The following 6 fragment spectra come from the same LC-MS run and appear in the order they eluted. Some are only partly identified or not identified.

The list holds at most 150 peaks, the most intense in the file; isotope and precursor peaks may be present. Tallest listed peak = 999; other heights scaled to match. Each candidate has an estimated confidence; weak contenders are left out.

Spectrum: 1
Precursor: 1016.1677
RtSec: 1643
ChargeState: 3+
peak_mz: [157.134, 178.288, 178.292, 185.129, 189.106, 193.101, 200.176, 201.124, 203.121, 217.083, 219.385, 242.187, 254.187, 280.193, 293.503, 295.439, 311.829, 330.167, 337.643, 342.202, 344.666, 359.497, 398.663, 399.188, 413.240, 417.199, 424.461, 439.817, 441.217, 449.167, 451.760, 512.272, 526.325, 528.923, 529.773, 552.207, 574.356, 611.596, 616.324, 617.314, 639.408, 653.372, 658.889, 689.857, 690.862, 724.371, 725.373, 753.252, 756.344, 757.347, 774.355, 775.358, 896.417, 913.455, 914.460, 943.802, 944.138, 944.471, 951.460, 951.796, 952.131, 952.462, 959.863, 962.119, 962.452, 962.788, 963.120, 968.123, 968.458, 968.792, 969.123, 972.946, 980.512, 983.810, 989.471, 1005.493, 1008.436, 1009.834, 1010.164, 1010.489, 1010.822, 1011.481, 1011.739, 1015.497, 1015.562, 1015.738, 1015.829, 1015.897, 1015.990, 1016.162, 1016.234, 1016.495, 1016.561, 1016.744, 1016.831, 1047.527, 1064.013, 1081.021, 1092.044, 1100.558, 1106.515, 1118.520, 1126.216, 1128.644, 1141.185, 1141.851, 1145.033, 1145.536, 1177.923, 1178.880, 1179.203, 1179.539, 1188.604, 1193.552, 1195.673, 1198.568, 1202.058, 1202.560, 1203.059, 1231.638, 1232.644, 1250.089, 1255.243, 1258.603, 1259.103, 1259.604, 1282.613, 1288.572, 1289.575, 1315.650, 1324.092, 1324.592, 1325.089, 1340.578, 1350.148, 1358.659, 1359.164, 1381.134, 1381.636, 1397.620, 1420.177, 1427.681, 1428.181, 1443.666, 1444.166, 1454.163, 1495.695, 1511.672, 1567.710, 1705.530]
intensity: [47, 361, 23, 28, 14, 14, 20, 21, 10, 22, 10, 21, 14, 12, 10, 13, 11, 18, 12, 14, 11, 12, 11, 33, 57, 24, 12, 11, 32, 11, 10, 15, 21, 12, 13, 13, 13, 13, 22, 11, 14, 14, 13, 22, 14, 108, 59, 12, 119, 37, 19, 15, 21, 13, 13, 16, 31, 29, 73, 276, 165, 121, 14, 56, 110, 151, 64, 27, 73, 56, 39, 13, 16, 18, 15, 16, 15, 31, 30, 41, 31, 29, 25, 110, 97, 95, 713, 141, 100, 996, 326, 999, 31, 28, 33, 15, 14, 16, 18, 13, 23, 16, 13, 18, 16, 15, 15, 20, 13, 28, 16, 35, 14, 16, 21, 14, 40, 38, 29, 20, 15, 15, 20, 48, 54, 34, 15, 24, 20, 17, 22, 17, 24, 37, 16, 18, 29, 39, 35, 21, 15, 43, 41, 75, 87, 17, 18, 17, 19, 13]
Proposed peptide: TDLSLLNELQQHC[+57.0215]DFPMVNHAVHQAK selected as M+1, 90%
Formula: C131H205N39O41S2
Neutral mass: 3045.481 Da (M+1 peak)
Assignments: 653.372 [y6], 1231.638 [y11], 616.324 [y11^2], 689.857 [y12^2], 1145.033 [y19^2], 1202.058 [y20^2], 1258.603 [y21^2], 1358.659 [y23^2], 943.802 [y24^3], 217.083 [b2], 330.167 [b3], 417.199 [b4], 201.124 [y2-NH3], 1193.552 [y20-NH3^2], 1250.089 [y21-NH3^2], 1350.148 [y23-NH3^2], 399.188 [b4-H2O], 512.272 [b5-H2O], 1009.834 [precursor-H2O^3], 1015.829 [precursor^3], 944.138 [y24^3 M+1], 944.471 [y24^3 M+2], 1010.164 [precursor-H2O^3 M+1], 1016.162 [precursor^3 M+1], 1016.495 [precursor^3 M+2], 1016.831 [precursor^3 M+3], 1145.536 [y19^2 M+1], 1202.560 [y20^2 M+1], 1203.059 [y20^2 M+2], 1232.644 [y11 M+1], 1259.103 [y21^2 M+1], 1259.604 [y21^2 M+2], 1359.164 [y23^2 M+1]

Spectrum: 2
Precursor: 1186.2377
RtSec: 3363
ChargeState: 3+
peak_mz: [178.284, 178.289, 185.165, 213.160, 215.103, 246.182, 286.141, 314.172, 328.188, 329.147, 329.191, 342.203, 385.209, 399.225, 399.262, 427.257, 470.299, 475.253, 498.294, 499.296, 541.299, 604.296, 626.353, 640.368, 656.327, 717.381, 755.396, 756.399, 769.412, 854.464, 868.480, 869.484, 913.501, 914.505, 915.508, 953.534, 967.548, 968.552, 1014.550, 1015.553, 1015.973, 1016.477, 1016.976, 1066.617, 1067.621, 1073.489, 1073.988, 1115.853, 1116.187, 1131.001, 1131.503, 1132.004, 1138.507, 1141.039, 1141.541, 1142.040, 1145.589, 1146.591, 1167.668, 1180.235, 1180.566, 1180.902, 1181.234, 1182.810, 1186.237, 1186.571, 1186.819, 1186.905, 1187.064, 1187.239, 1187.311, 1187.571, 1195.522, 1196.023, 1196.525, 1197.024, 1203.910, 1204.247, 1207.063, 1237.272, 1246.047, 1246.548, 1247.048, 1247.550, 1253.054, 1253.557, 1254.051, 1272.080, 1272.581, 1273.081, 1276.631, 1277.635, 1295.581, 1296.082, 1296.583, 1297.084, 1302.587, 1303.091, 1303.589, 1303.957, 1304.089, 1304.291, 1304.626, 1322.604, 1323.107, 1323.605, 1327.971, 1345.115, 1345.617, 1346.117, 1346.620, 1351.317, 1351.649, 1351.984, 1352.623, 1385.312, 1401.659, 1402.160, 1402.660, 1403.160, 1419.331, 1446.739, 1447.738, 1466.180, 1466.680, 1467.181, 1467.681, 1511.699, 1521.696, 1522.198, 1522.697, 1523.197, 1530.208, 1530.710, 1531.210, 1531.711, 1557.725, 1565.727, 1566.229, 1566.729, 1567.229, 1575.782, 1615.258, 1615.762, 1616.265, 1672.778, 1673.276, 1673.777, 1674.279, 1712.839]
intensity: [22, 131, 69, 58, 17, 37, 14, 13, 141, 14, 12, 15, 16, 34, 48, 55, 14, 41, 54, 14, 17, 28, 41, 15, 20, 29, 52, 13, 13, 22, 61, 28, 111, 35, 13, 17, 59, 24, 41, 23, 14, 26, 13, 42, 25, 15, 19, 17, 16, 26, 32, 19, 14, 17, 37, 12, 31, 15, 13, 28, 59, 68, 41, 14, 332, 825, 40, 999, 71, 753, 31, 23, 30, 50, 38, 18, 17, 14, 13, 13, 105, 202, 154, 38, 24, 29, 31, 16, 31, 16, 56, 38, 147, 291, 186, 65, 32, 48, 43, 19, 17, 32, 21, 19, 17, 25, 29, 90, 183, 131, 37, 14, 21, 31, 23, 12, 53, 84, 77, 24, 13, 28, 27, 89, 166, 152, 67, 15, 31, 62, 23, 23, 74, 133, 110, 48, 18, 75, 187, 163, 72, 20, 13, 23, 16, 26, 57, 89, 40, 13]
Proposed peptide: not identified
Neutral mass: 3555.691 Da

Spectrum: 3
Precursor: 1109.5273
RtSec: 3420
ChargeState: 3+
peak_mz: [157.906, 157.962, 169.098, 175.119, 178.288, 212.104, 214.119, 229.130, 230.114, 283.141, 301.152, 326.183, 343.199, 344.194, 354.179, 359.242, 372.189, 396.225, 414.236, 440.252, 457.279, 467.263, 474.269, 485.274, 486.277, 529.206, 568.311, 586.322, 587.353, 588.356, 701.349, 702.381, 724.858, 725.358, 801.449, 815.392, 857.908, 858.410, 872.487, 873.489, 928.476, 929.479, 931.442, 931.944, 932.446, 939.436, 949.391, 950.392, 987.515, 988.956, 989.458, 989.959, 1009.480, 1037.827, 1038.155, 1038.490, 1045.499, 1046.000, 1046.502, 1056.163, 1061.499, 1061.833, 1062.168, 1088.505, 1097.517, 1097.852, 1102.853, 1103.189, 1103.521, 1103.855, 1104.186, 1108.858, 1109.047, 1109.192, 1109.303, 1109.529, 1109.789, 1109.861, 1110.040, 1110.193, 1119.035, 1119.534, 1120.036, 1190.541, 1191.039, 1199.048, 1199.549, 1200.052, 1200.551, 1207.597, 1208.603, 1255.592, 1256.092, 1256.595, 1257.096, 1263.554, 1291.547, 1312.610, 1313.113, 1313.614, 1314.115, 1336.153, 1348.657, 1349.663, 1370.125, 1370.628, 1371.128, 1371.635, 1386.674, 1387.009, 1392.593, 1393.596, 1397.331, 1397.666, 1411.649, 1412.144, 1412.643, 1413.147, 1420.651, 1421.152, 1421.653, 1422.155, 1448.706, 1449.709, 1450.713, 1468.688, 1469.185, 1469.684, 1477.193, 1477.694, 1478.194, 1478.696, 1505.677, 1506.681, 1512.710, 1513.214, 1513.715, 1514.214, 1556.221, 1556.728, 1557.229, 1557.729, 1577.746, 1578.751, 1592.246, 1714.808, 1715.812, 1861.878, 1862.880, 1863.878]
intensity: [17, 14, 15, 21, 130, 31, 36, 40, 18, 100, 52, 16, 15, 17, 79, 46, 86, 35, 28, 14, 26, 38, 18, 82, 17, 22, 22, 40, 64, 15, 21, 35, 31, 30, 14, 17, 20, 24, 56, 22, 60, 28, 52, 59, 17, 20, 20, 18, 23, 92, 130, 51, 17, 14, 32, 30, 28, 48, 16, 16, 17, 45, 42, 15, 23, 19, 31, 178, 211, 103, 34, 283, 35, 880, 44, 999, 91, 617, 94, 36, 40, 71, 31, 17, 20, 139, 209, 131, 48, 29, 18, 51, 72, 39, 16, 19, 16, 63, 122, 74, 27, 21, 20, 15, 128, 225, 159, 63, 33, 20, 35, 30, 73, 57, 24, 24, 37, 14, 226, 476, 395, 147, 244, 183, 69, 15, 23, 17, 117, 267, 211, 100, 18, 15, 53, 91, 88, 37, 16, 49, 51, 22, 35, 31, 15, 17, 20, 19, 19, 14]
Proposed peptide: AAASALTDNIC[+57.0215]FIDFHEPGSGYDAVDIDLAR selected as M+2, 99%
Formula: C145H218N38O50S
Neutral mass: 3325.560 Da (M+2 peak)
Assignments: 175.119 [y1], 359.242 [y3], 474.269 [y4], 587.353 [y5], 702.381 [y6], 801.449 [y7], 872.487 [y8], 987.515 [y9], 1207.597 [y11], 1448.706 [y14], 724.858 [y14^2], 1577.746 [y15], 1714.808 [y16], 857.908 [y16^2], 1861.878 [y17], 931.442 [y17^2], 988.956 [y18^2], 1045.499 [y19^2], 1119.035 [y20^2], 1199.048 [y21^2], 1255.592 [y22^2], 1312.610 [y23^2], 1370.125 [y24^2], 1420.651 [y25^2], 1477.193 [y26^2], 1512.710 [y27^2], 1556.221 [y28^2], 1037.827 [y28^3], 1061.499 [y29^3], 214.119 [b3], 301.152 [b4], 372.189 [b5], 485.274 [b6], 586.322 [b7], 701.349 [b8], 815.392 [b9], 928.476 [b10], 1088.505 [b11], 1348.657 [b13], 229.130 [y2-NH3], 1190.541 [y21-NH3^2], 1411.649 [y25-H2O^2], 283.141 [b4-H2O], 354.179 [b5-H2O], 467.263 [b6-H2O], 568.311 [b7-H2O], 344.194 [a5], 457.279 [a6], 1102.853 [precursor-H2O^3], 1103.189 [precursor-NH3^3], 1108.858 [precursor^3], 212.104 [internal AAS-H2O], 230.114 [internal AAS], 343.199 [internal ASAL], 529.206 [internal DFHE], 486.277 [b6 M+1], 588.356 [y5 M+1], 725.358 [y14^2 M+1], 858.410 [y16^2 M+1], 873.489 [y8 M+1], 929.479 [b10 M+1], 931.944 [y17^2 M+1], 932.446 [y17^2 M+2], 989.458 [y18^2 M+1], 989.959 [y18^2 M+2], 1038.155 [y28^3 M+1], 1038.490 [y28^3 M+2], 1046.000 [y19^2 M+1], 1046.502 [y19^2 M+2], 1061.833 [y29^3 M+1], 1062.168 [y29^3 M+2], 1103.521 [precursor-NH3^3 M+1], 1103.855 [precursor-NH3^3 M+2], 1104.186 [precursor-NH3^3 M+3], 1109.192 [precursor^3 M+1], 1109.529 [precursor^3 M+2], 1109.861 [precursor^3 M+3], 1119.534 [y20^2 M+1], 1120.036 [y20^2 M+2], 1191.039 [y21-NH3^2 M+1], 1199.549 [y21^2 M+1], 1200.052 [y21^2 M+2], 1200.551 [y21^2 M+3], 1208.603 [y11 M+1], 1256.092 [y22^2 M+1], 1256.595 [y22^2 M+2], 1257.096 [y22^2 M+3], 1313.113 [y23^2 M+1], 1313.614 [y23^2 M+2], 1314.115 [y23^2 M+3], 1349.663 [b13 M+1], 1370.628 [y24^2 M+1], 1371.128 [y24^2 M+2], 1371.635 [y24^2 M+3], 1412.144 [y25-H2O^2 M+1], 1412.643 [y25-H2O^2 M+2], 1413.147 [y25-H2O^2 M+3], 1421.152 [y25^2 M+1], 1421.653 [y25^2 M+2], 1422.155 [y25^2 M+3], 1449.709 [y14 M+1], 1450.713 [y14 M+2], 1477.694 [y26^2 M+1], 1478.194 [y26^2 M+2], 1478.696 [y26^2 M+3], 1513.214 [y27^2 M+1], 1513.715 [y27^2 M+2], 1514.214 [y27^2 M+3], 1556.728 [y28^2 M+1], 1557.229 [y28^2 M+2], 1557.729 [y28^2 M+3], 1578.751 [y15 M+1], 1715.812 [y16 M+1], 1862.880 [y17 M+1], 1863.878 [y17 M+2]

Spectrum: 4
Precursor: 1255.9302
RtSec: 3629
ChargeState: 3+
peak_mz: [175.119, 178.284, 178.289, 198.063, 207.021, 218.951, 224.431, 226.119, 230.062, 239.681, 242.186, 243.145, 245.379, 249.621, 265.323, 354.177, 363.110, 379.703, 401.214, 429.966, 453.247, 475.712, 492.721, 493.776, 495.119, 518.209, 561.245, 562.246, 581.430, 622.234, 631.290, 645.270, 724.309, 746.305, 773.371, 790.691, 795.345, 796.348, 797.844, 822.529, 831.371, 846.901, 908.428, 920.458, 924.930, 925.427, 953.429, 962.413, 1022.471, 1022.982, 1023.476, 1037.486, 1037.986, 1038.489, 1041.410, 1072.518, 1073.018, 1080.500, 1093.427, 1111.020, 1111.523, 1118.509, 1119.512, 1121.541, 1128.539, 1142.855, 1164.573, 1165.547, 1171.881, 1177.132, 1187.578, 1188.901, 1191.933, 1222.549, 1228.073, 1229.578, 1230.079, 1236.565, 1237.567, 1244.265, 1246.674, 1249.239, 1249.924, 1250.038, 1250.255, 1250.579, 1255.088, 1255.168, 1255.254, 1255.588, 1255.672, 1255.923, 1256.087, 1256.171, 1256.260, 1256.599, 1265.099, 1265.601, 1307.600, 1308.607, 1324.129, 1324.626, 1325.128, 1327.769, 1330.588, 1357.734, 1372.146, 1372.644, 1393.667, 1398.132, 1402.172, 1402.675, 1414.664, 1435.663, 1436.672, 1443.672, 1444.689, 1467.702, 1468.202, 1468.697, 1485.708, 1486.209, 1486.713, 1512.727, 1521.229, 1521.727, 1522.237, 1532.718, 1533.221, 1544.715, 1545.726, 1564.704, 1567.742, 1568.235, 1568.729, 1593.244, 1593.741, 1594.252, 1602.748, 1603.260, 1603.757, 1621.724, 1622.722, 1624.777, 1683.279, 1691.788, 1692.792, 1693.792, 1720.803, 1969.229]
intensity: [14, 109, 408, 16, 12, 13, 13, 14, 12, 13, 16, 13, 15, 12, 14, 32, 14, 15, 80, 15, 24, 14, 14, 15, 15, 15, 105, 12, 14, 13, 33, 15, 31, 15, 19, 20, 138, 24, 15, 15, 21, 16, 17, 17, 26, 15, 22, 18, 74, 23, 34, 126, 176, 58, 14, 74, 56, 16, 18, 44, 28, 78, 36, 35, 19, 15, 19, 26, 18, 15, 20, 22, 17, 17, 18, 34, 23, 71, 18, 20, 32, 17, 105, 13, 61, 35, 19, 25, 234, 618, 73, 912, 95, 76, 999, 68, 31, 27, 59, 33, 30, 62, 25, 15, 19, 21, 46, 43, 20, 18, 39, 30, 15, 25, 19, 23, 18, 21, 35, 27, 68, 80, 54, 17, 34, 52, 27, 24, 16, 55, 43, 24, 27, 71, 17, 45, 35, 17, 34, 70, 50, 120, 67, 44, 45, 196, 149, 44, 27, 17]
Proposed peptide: MAEWLAEMRPDLTFPQQVGEQADVNIAYC[+57.0215]PER selected as M+1, 99%
Formula: C164H250N44O52S3
Neutral mass: 3764.769 Da (M+1 peak)
Assignments: 175.119 [y1], 401.214 [y3], 561.245 [y4], 724.309 [y5], 795.345 [y6], 908.428 [y7], 1022.471 [y8], 1121.541 [y9], 1236.565 [y10], 1307.600 [y11], 1435.663 [y12], 1564.704 [y13], 1621.724 [y14], 1720.803 [y15], 924.930 [y16^2], 1037.486 [y18^2], 1111.020 [y19^2], 1324.129 [y23^2], 1402.172 [y24^2], 1467.702 [y25^2], 1567.742 [y27^2], 518.209 [b4], 631.290 [b5], 831.371 [b7], 962.413 [b8], 1118.509 [b9], 1330.588 [b11], 1443.672 [b12], 1544.715 [b13], 1691.788 [b14], 1072.518 [b18^2], 1165.547 [b20^2], 1229.578 [b21^2], 1265.099 [b22^2], 1372.146 [b24^2], 1485.708 [b26^2], 1521.229 [b27^2], 1602.748 [b28^2], 1393.667 [y24-NH3^2], 1512.727 [b27-NH3^2], 1249.924 [precursor-NH3^3], 1255.588 [precursor^3], 226.119 [internal PQ], 354.177 [internal PQQ], 453.247 [internal PQQV], 562.246 [y4 M+1], 796.348 [y6 M+1], 925.427 [y16^2 M+1], 1023.476 [y8 M+1], 1037.986 [y18^2 M+1], 1038.489 [y18^2 M+2], 1073.018 [b18^2 M+1], 1111.523 [y19^2 M+1], 1119.512 [b9 M+1], 1230.079 [b21^2 M+1], 1237.567 [y10 M+1], 1250.255 [precursor-NH3^3 M+1], 1250.579 [precursor-NH3^3 M+2], 1255.923 [precursor^3 M+1], 1256.260 [precursor^3 M+2], 1256.599 [precursor^3 M+3], 1265.601 [b22^2 M+1], 1308.607 [y11 M+1], 1324.626 [y23^2 M+1], 1325.128 [y23^2 M+2], 1372.644 [b24^2 M+1], 1402.675 [y24^2 M+1], 1436.672 [y12 M+1], 1468.202 [y25^2 M+1], 1468.697 [y25^2 M+2], 1486.209 [b26^2 M+1], 1486.713 [b26^2 M+2], 1521.727 [b27^2 M+1], 1522.237 [b27^2 M+2], 1545.726 [b13 M+1], 1568.235 [y27^2 M+1], 1568.729 [y27^2 M+2], 1603.260 [b28^2 M+1], 1603.757 [b28^2 M+2], 1622.722 [y14 M+1], 1692.792 [b14 M+1], 1693.792 [b14 M+2]

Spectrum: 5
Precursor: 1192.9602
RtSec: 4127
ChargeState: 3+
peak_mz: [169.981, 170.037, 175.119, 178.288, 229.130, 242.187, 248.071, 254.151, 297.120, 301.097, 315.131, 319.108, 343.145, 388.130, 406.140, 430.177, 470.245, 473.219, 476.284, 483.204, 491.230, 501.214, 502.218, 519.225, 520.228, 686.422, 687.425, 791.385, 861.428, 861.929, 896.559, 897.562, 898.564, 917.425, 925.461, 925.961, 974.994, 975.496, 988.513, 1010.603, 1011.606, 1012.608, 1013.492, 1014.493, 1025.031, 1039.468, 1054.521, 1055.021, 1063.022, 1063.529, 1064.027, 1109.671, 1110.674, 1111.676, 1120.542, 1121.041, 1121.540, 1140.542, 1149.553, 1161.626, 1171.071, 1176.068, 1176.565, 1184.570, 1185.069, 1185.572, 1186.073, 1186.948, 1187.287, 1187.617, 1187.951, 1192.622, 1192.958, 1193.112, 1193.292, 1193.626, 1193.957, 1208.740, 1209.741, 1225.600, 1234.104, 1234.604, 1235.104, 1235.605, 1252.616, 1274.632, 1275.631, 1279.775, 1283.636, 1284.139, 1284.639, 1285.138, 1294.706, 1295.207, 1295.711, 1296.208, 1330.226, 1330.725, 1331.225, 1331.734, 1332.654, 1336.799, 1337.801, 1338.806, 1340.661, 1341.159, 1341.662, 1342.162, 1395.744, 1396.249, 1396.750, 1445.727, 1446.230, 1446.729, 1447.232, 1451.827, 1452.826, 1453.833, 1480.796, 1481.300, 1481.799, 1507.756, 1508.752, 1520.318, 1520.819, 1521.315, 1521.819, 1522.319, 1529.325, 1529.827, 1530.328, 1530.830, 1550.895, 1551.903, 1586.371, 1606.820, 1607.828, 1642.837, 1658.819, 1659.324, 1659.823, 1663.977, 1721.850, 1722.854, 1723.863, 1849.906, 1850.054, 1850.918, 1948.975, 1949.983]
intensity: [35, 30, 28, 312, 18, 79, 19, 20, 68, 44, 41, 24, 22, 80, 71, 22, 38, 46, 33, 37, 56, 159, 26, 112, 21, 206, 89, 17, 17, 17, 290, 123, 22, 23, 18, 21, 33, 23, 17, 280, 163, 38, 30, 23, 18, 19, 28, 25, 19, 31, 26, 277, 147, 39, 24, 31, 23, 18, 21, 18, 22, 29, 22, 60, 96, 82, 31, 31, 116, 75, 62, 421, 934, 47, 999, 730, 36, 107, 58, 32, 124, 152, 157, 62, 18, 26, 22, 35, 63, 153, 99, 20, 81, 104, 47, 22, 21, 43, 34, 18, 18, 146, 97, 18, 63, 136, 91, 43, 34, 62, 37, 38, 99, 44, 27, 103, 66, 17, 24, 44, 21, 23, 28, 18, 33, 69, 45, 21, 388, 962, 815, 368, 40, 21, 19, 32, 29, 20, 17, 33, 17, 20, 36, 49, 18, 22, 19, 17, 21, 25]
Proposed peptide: ASC[+57.0215]SIPGLMAPVAHNGYWLVDGAVVNPIPISLTR selected as M+1, 99%
Formula: C161H255N43O45S2
Neutral mass: 3575.859 Da (M+1 peak)
Assignments: 175.119 [y1], 476.284 [y4], 686.422 [y6], 896.559 [y8], 1010.603 [y9], 1109.671 [y10], 1208.740 [y11], 1279.775 [y12], 1336.799 [y13], 1451.827 [y14], 1550.895 [y15], 1663.977 [y16], 1850.054 [y17], 1294.706 [y24^2], 1330.226 [y25^2], 1395.744 [y26^2], 1480.796 [y28^2], 1529.325 [y29^2], 319.108 [b3], 406.140 [b4], 519.225 [b5], 917.425 [b9], 1013.492 [b19^2], 1063.022 [b20^2], 1120.542 [b21^2], 1234.104 [b24^2], 1283.636 [b25^2], 1340.661 [b26^2], 1445.727 [b28^2], 1520.318 [y29-H2O^2], 301.097 [b3-H2O], 388.130 [b4-H2O], 501.214 [b5-H2O], 1054.521 [b20-NH3^2], 1140.542 [b22-NH3^2], 1225.600 [b24-NH3^2], 1274.632 [b25-H2O^2], 491.230 [a5], 1186.948 [precursor-NH3^3], 1192.622 [precursor^3], 248.071 [internal SC[+57.0215]], 470.245 [internal PGLMA], 502.218 [b5-H2O M+1], 520.228 [b5 M+1], 687.425 [y6 M+1], 897.562 [y8 M+1], 898.564 [y8 M+2], 1011.606 [y9 M+1], 1012.608 [y9 M+2], 1055.021 [b20-NH3^2 M+1], 1063.529 [b20^2 M+1], 1064.027 [b20^2 M+2], 1110.674 [y10 M+1], 1111.676 [y10 M+2], 1121.041 [b21^2 M+1], 1121.540 [b21^2 M+2], 1187.287 [precursor-NH3^3 M+1], 1187.617 [precursor-NH3^3 M+2], 1187.951 [precursor-NH3^3 M+3], 1192.958 [precursor^3 M+1], 1193.292 [precursor^3 M+2], 1193.626 [precursor^3 M+3], 1209.741 [y11 M+1], 1234.604 [b24^2 M+1], 1235.104 [b24^2 M+2], 1235.605 [b24^2 M+3], 1284.139 [b25^2 M+1], 1284.639 [b25^2 M+2], 1285.138 [b25^2 M+3], 1295.207 [y24^2 M+1], 1295.711 [y24^2 M+2], 1296.208 [y24^2 M+3], 1330.725 [y25^2 M+1], 1331.225 [y25^2 M+2], 1331.734 [y25^2 M+3], 1337.801 [y13 M+1], 1338.806 [y13 M+2], 1341.159 [b26^2 M+1], 1341.662 [b26^2 M+2], 1342.162 [b26^2 M+3], 1396.249 [y26^2 M+1], 1396.750 [y26^2 M+2], 1446.230 [b28^2 M+1], 1446.729 [b28^2 M+2], 1447.232 [b28^2 M+3], 1452.826 [y14 M+1], 1453.833 [y14 M+2], 1481.300 [y28^2 M+1], 1481.799 [y28^2 M+2], 1520.819 [y29-H2O^2 M+1], 1521.315 [y29-H2O^2 M+2], 1521.819 [y29-H2O^2 M+3], 1529.827 [y29^2 M+1], 1530.328 [y29^2 M+2], 1530.830 [y29^2 M+3], 1551.903 [y15 M+1]

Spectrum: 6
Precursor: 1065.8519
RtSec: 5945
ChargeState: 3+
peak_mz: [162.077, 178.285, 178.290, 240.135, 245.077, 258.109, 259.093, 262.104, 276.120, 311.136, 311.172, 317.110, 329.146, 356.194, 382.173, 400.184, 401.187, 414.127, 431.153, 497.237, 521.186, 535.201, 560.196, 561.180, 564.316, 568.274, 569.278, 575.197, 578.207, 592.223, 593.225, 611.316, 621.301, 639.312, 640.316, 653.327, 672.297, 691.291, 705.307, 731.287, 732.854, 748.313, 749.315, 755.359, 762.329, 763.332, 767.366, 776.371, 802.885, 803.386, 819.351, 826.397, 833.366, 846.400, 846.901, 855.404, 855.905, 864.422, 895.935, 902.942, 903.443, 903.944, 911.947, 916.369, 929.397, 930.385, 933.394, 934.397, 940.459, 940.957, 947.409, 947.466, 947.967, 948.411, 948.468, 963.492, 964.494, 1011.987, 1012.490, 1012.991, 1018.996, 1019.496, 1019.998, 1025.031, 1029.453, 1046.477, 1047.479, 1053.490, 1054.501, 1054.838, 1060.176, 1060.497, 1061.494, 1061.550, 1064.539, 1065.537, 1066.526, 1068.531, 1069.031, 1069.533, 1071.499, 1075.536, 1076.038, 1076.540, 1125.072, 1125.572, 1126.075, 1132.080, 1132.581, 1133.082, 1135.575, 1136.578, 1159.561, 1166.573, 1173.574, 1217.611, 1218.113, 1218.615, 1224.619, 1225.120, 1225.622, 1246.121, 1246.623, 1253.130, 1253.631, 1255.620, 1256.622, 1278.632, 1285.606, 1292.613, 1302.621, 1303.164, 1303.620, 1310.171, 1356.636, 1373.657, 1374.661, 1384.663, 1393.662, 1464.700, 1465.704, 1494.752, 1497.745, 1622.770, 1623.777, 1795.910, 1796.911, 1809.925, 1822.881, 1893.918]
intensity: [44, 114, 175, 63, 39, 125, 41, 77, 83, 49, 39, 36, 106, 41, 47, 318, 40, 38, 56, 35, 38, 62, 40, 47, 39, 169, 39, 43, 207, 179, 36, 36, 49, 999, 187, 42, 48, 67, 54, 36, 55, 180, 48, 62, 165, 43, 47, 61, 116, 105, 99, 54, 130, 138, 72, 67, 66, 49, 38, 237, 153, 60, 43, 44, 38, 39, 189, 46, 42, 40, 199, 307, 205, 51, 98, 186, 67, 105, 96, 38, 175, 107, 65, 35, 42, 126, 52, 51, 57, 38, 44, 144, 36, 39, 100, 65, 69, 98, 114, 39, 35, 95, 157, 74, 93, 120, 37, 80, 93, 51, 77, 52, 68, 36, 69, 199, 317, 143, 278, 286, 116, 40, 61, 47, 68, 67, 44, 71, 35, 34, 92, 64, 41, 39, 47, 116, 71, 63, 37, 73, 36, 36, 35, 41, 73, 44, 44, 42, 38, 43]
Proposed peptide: AAGEAPAAPQVTAE[+14.0157]DASASLAELLNAGLGGSDNE[+14.0157], 65% / AAGEAPAAPQVTAE[+14.0157]DASASLAE[+14.0157]LLNAGLGGSDNE, 20%
Same sequence; the site is what is uncertain.
Neutral mass: 3194.534 Da
Assignments, assuming the first: 162.077 [y1], 276.120 [y2], 535.201 [y5], 592.223 [y6], 705.307 [y7], 762.329 [y8], 833.366 [y9], 947.409 [y10], 1060.497 [y11], 1173.574 [y12], 1302.621 [y13], 1373.657 [y14], 329.146 [b4], 400.184 [b5], 497.237 [b6], 568.274 [b7], 639.312 [b8], 864.422 [b10], 963.492 [b11], 1135.575 [b13], 1278.632 [b14], 1393.662 [b15], 1464.700 [b16], 1622.770 [b18], 1822.881 [b20], 1893.918 [b21], 258.109 [y2-H2O], 259.093 [y2-NH3], 575.197 [y6-NH3], 929.397 [y10-H2O], 930.385 [y10-NH3], 1285.606 [y13-NH3], 1356.636 [y14-NH3], 311.136 [b4-H2O], 382.173 [b5-H2O], 621.301 [b8-H2O], 611.316 [a8], 1060.176 [precursor-NH3^3], 240.135 [internal APA], 311.172 [internal APAA], 317.110 [internal SDN], 356.194 [internal LNAG], 564.316 [internal PAAPQV], 401.187 [b5 M+1], 569.278 [b7 M+1], 593.225 [y6 M+1], 640.316 [b8 M+1], 763.332 [y8 M+1], 948.411 [y10 M+1], 964.494 [b11 M+1], 1061.494 [y11 M+1], 1136.578 [b13 M+1], 1303.620 [y13 M+1], 1374.661 [y14 M+1], 1465.704 [b16 M+1], 1623.777 [b18 M+1]

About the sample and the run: The specimen is from Escherichia coli. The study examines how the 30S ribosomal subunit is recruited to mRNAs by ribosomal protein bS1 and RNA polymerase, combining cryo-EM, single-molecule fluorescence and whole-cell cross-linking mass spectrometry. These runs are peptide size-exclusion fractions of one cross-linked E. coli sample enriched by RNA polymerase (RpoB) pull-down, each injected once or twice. Sample conditions: fraction: peptide SEC fraction 6. Protein cleavage by trypsin. Acquisition: HCD on Orbitrap Fusion Lumos.